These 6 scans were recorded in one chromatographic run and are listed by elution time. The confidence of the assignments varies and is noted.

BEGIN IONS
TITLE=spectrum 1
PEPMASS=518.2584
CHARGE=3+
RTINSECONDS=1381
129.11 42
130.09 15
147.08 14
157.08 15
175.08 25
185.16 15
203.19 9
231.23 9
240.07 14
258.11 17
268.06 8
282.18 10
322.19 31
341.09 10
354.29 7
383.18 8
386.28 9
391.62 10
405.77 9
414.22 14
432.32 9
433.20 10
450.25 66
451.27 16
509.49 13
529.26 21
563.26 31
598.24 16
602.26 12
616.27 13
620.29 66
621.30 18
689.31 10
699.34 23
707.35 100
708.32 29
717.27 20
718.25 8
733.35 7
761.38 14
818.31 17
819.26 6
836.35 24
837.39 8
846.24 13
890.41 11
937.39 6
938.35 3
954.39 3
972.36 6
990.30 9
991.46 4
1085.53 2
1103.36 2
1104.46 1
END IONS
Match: KEGVN(+0.98)STESGLQFR (very strong)
Calculated monoisotopic mass: 1551.7529 Da
Precursor mass error: +0.3 ppm
Order taken from the database: K1-E2, G3-V4
Fragment assignments:
175.08  y1
322.19  y2
450.25  y3
563.26  y4
282.18  y4^2
620.29  y5
707.35  y6
354.29  y6^2
836.35  y7
937.39  y8
258.11  b2
414.22  b4
529.26  b5
717.27  b7
846.24  b8
990.30  b10
1103.36  b11
157.08  y1-18
433.20  y3-17
602.26  y5-18
240.07  b2-18
598.24  b6-18
699.34  b7-18
972.36  b10-18
1085.53  b11-18
616.27  b6 or b12^2
451.27  y3+i
621.30  y5+i
708.32  y6+i
718.25  b7+i
837.39  y7+i
938.35  y8+i
991.46  b10+i
1104.46  b11+i

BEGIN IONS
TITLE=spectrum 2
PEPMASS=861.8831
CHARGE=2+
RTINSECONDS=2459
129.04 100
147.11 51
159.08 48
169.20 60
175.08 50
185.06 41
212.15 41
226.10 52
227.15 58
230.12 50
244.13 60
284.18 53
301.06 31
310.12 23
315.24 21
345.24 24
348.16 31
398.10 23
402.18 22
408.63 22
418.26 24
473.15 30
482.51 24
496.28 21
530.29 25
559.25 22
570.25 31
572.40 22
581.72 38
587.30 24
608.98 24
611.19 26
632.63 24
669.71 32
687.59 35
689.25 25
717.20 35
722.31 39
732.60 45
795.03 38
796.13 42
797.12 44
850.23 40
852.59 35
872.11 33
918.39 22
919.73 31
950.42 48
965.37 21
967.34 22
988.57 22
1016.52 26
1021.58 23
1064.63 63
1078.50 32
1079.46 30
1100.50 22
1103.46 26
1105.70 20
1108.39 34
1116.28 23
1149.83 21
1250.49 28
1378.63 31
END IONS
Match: WKDEYLDQGN(+0.98)QTQP (weak); WKDEYLDQ(+0.98)GNQTQP (very weak)
These differ only in where the modification sits.
Fragment assignments (top candidate):
244.13  y2
345.24  y3
473.15  y4
315.24  b2
559.25  b4
722.31  b5
950.42  b7
1078.50  b8
1250.49  b10
1378.63  b11
226.10  y2-18
402.18  a3
852.59  precursor-18^2

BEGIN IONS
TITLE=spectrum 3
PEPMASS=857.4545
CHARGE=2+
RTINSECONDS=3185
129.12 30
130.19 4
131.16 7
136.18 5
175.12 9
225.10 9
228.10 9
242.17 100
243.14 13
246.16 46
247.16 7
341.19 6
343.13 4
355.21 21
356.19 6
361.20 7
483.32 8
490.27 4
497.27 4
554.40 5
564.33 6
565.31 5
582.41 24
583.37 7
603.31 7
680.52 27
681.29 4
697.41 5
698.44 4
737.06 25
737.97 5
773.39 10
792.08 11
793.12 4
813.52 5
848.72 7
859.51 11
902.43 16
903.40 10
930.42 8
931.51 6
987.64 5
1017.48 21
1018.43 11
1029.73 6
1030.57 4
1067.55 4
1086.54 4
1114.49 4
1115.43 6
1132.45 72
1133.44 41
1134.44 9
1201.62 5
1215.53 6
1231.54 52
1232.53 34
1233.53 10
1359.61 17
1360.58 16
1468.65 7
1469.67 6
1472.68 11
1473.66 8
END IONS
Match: LQIKVN(+0.98)DEGIIEDAR (very strong)
Calculated monoisotopic mass: 1712.8945 Da
Precursor mass error: -0.0 ppm
Order taken from the database: L1-Q2, G9-I10
Fragment assignments:
175.12  y1
246.16  y2
361.20  y3
490.27  y4
603.31  y5
773.39  y7
902.43  y8
1017.48  y9
1132.45  y10
1231.54  y11
1359.61  y12
680.52  y12^2
1472.68  y13
737.06  y13^2
242.17  b2
355.21  b3
483.32  b4
582.41  b5
697.41  b6
1468.65  b13
228.10  y2-18
343.13  y3-18
1114.49  y10-18
1115.43  y10-17
792.08  y14-18^2
225.10  b2-17
564.33  b5-18
554.40  a5
356.19  b3+i
583.37  b5+i
903.40  y8+i
1018.43  y9+i
1133.44  y10+i
1232.53  y11+i
1360.58  y12+i
1469.67  b13+i
1473.66  y13+i

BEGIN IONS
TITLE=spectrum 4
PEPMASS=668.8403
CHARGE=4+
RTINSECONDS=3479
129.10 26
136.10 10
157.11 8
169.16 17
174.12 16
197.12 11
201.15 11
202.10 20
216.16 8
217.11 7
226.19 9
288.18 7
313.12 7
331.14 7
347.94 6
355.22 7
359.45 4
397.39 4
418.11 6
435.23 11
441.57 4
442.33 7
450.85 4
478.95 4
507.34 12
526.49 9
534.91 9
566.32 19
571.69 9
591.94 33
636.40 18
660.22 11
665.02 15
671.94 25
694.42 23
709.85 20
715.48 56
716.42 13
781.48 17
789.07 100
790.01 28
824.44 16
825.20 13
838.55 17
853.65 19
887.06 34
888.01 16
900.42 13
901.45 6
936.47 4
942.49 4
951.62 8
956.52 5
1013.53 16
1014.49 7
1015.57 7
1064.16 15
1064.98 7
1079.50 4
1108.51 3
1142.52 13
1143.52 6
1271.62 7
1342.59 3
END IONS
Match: NSESKPKEPAFSPEEGYVKMFLR selected as M+2 (very strong)
Calculated monoisotopic mass: 2669.3159 Da
Protein match: Echinoderm microtubule-associated protein-like 1 (Eml1, Q05BC3)
Organism: Mus musculus
Order taken from the database: N1-S2, K5-E8, P9-P13, L22-R23
Fragment assignments:
288.18  y2
435.23  y3
566.32  y4
694.42  y5
347.94  y5^2
397.39  y6^2
956.52  y7
478.95  y7^2
1013.53  y8
507.34  y8^2
1142.52  y9
1271.62  y10
636.40  y10^2
202.10  b2
331.14  b3
418.11  b4
900.42  b8
450.85  b8^2
157.11  y1-18
313.12  b3-18
789.07  b21-18^3
174.12  a2
534.91  b10^2 or y13^3
136.10  Imm-Y
901.45  b8+i
1143.52  y9+i

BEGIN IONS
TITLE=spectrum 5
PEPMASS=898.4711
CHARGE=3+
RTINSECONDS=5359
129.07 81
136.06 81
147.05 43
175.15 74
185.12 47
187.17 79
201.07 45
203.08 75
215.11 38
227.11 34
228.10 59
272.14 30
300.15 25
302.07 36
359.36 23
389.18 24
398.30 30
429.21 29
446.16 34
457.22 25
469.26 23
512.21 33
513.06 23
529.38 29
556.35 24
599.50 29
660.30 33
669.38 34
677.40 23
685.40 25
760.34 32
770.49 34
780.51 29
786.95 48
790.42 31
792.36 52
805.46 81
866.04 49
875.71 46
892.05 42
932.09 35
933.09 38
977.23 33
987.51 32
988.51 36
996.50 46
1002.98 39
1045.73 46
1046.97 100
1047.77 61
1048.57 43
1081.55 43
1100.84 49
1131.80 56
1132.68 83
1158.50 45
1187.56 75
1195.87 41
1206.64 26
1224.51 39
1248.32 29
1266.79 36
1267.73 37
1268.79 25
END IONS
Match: AMVQGITQNNAQIVFEALM(+15.99)SNLRK selected as M+1 (strong)
Calculated monoisotopic mass: 2691.3836 Da
Order taken from the database: A1-M2, Q4-I6, Q8-N9, A11-I13, F15-L22
Fragment assignments:
147.05  y1
1224.51  y10
875.71  y15^2
996.50  y17^2
1046.97  y18^2
203.08  b2
302.07  b3
529.38  b10^2
685.40  b13^2
1195.87  b22^2
129.07  y1-18
398.30  y3-18
599.50  y5-18
1206.64  y10-18
469.26  b5-18
175.15  a2

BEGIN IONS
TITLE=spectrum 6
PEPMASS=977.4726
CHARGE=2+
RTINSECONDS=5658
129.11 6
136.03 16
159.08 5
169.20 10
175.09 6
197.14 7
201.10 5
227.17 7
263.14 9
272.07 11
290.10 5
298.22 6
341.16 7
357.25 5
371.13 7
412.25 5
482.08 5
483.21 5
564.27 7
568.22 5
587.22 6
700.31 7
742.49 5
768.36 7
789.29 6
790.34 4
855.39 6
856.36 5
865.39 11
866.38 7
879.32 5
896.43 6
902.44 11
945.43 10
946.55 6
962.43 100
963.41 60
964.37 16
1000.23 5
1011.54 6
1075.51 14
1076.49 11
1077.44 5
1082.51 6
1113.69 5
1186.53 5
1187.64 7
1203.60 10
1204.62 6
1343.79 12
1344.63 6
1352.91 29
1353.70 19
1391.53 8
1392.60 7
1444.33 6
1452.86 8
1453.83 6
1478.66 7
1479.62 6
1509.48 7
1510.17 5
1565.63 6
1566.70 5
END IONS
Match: no confident match

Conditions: Protease for the digest: trypsin. Acquired on Orbitrap Fusion with HCD. Low-resolution MS/MS; allow 0.5 m/z on fragment masses.